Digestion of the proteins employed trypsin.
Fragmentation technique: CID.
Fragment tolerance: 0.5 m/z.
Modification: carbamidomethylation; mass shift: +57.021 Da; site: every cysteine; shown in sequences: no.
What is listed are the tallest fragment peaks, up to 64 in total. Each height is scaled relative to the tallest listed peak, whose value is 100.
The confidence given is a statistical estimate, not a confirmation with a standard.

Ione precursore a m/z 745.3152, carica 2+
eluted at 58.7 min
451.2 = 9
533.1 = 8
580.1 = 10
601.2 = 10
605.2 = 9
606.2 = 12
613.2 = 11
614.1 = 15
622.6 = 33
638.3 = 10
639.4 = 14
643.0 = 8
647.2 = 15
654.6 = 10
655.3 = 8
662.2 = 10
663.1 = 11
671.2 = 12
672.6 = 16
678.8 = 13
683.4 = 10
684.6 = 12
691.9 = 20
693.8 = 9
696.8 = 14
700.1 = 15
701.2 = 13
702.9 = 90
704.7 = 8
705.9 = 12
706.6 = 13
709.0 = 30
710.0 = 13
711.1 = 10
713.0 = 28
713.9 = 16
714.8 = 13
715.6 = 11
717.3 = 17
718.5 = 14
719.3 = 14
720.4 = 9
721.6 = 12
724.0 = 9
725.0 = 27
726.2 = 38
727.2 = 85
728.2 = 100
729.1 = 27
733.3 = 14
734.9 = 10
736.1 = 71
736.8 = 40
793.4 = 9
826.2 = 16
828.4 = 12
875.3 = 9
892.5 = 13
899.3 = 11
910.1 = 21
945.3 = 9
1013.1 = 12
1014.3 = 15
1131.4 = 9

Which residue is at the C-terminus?
Arginine [R].

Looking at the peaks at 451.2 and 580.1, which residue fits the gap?
The gap comes to 128.9. The residue that fits is glutamate (E), residue mass 129.0.

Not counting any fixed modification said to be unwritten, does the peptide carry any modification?
None.

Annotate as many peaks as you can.
ion	m/z
y3	451.2
y4	580.1
y10++	622.6
b6	662.2
y5	727.2
parent-H2O++	736.1
y6	828.4
y7	899.3
b8	910.1
y8	1014.3

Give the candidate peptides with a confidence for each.
DMTQDATFEFER
Estimated confidence: 0.99

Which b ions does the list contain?
b6 and b8.

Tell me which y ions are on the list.
y3, y4, y5, y6, y7, y8 and y10.

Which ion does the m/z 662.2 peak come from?
The signal at m/z 662.2 corresponds to b6, namely the first 6 residues (DMTQDA), charge 1+.